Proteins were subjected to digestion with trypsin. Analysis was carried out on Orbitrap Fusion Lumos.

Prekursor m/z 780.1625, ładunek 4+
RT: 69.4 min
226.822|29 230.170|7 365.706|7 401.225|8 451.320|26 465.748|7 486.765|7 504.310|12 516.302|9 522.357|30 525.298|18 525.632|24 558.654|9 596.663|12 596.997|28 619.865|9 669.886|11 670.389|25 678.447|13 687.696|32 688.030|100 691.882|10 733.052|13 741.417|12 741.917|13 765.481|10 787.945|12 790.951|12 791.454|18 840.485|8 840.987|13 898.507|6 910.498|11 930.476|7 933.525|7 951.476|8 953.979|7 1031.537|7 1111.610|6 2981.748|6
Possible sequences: {"(+304.21)-AQPEAEVVAQPEPVVEETPEPVAIER": "60%"}
Precursor neutral mass: 3116.621 Da
Annotation: 504.310 is b2+ | 910.498 is y8+ | 930.476 is b6+ | 951.476 is y17-NH3++ | 1111.610 is b8-NH3+